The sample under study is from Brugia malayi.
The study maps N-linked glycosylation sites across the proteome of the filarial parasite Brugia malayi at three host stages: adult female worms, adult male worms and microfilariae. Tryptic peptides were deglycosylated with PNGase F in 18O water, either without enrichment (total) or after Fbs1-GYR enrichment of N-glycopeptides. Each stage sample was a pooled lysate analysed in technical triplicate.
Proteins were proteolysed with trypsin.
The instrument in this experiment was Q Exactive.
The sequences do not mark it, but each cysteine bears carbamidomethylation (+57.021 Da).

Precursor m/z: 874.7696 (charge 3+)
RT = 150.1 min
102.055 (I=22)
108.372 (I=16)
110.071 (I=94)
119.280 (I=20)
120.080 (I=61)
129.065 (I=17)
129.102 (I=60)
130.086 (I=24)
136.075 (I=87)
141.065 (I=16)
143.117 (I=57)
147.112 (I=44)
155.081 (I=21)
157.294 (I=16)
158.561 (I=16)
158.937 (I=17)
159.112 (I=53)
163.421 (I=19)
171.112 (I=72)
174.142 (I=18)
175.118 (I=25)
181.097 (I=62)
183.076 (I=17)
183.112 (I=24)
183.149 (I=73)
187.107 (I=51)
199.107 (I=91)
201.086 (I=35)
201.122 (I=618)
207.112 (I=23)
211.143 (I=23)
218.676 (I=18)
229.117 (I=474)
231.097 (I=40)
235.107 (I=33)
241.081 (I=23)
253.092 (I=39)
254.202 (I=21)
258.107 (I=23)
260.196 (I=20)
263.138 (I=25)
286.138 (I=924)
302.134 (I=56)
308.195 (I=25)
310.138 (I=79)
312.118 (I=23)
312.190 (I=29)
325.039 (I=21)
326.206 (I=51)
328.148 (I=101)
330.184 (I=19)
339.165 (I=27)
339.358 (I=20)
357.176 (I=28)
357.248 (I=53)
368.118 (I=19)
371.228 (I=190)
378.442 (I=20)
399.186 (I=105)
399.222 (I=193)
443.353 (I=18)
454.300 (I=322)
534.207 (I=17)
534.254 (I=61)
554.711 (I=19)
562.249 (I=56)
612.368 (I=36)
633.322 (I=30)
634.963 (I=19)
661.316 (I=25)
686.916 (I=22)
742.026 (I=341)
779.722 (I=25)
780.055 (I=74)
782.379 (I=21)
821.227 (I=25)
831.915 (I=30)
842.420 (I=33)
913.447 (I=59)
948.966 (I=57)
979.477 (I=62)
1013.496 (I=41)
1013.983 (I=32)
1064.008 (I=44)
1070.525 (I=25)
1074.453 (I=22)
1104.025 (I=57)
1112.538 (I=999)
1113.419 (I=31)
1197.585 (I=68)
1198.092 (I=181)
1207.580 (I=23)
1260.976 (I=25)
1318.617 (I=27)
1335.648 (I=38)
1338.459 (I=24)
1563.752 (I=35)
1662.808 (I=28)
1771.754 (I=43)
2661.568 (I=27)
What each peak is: 147.11 (y1 +K); 260.20 (y2 +I); 357.25 (y3 +P); 454.30 (y4 +P); 612.37 (y6 +GT); 842.42 (y8 +DD); 979.48 (y9 +H); 1207.58 (y11 +EV); 1335.65 (y12 +Q); 1563.75 (y14 +EV); 782.38 (y14 2+); 1662.81 (y15 +V); 831.92 (y15 2+); 913.45 (y16 2+ +Y); 948.97 (y17 2+ +A); 1013.50 (y18 2+ +E); 1064.01 (y19 2+ +T); 1112.54 (y20 2+ +P); 779.72 (y21 3+ +L); 1197.59 (y22 2+ +G); 229.12 (b2 +DL); 286.14 (b3 +G); 399.22 (b4 +L); 129.10 (y1-H2O); 130.09 (y1-NH3); 1318.62 (y12-NH3); 1104.03 (y20-NH3 2+); 201.12 (a2); 371.23 (a4); 143.12 (internal-LG-CO); 171.11 (internal-LG); 181.10 (internal-PT-H2O); 183.08 (internal-EA-H2O); 183.15 (internal-LP-CO); 199.11 (internal-PT); 201.09 (internal-EA); 207.11 (internal-AY-CO); 211.14 (internal-LP); 231.10 (internal-TE); 235.11 (internal-AY); 253.09 (internal-HD); 258.11 (internal-QE); 263.14 (internal-YV); 302.13 (internal-TEA); 308.20 (internal-PPI); 310.14 (internal-PTE-H2O); 312.19 (internal-LPT); 328.15 (internal-PTE); 339.17 (internal-EVQ-H2O); 357.18 (internal-EVQ); 368.12 (internal-HDD); 399.19 (internal-PTEA); 562.25 (internal-PTEAY); 661.32 (internal-PTEAYV); 102.06 (immonium E); 110.07 (immonium H); 136.08 (immonium Y); 1198.09 (y22 2+ 13C)
Ranked matches:
* DLGLPTEAYVEVQEVHDDGTPPIK (0.99)
Modified residues: none
Elemental formula: C116H180N28O41
Calculated monoisotopic mass: 2621.2861 Da
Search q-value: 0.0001
Protein: 26S proteasome non-ATPase regulatory subunit 7 (bma-rpn-8, A0A0K0IZC4)
Protein positions: 160-183
Protein's organism: Brugia malayi
Stretches of unproven order: D1-L2, E11-V12, E14-V15, G19-T20